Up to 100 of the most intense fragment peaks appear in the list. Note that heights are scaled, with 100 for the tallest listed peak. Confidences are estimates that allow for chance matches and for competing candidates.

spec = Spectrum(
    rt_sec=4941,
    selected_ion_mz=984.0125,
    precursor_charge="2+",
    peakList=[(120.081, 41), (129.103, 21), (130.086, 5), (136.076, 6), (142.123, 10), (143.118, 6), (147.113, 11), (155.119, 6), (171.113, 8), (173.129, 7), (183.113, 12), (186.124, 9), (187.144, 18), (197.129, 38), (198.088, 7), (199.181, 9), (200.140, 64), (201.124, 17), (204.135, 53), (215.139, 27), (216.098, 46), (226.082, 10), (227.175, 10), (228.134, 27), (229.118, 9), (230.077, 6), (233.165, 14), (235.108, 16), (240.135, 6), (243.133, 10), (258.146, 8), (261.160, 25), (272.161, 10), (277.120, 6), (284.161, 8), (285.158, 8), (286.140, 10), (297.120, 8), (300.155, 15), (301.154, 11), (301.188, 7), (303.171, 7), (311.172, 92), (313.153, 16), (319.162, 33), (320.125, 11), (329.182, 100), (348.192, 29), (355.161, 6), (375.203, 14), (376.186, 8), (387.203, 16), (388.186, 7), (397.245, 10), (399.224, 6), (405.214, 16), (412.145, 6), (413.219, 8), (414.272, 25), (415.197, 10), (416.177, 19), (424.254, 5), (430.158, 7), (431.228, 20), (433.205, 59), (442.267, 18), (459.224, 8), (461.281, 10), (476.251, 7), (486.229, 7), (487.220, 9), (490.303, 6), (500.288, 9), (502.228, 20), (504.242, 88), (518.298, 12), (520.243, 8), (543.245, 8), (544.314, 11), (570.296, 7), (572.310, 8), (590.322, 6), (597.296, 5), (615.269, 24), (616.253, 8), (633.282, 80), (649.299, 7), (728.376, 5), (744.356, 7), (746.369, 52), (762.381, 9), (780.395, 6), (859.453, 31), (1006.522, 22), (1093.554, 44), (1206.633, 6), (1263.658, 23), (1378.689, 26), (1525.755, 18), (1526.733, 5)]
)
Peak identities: {"147.11": "y_1", "204.14": "y_2", "319.16": "y_3", "433.21": "y_4", "504.24": "y_5", "633.28": "y_6", "746.37": "y_7", "859.45": "y_8", "1006.52": "y_9", "1093.55": "y_10", "1206.63": "y_11", "1263.66": "y_12", "1378.69": "y_13", "1525.76": "y_14", "215.14": "b_2", "329.18": "b_3", "442.27": "b_4", "129.10": "y_1-18", "130.09": "y_1-17", "186.12": "y_2-18", "301.15": "y_3-18", "415.20": "y_4-18", "416.18": "y_4-17", "486.23": "y_5-18", "487.22": "y_5-17", "615.27": "y_6-18", "616.25": "y_6-17", "197.13": "b_2-18", "311.17": "b_3-18", "424.25": "b_4-18", "572.31": "b_5-17", "744.36": "b_7-17", "187.14": "a_2", "301.19": "a_3", "414.27": "a_4", "143.12": "int GL-28", "171.11": "int GL", "173.13": "int LS-28", "183.11": "int LS-18", "198.09": "int TN-18", "199.18": "int LI-28", "200.14": "int NL-28", "201.12": "int LS", "216.10": "int TN", "227.18": "int LI", "228.13": "int NL", "230.08": "int ND", "233.17": "int LF-28", "235.11": "int SF", "240.14": "int GLS-18", "243.13": "int IE", "258.15": "int GLS", "261.16": "int LF", "286.14": "int DGL", "320.13": "int FDG", "348.19": "int LSF", "375.20": "int NLF", "376.19": "int LFD", "405.21": "int GLSF", "430.16": "int EAND", "476.25": "int TNLF", "120.08": "imm(F)"}
Interpretation: LTNLFDGLSFLIEANDGK, 99%
PTMs: none; Elemental formula: C89H139N21O29; Matched intensity: 81%; Backbone bonds with an ion: 16 of 17; Protein match: Glycine reductase complex protein GrdC (grdC, Q73R51); Location: 463-480; Protein's organism: Treponema denticola; Stretches of unproven order: L1-T2

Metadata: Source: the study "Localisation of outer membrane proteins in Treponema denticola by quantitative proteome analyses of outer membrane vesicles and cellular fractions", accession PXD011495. Sample: Treponema denticola ATCC 35405. The sample: strain: ATCC 35405. Peptides were generated by digestion with trypsin. The measurements used Q Exactive as the mass spectrometer and HCD for fragmentation.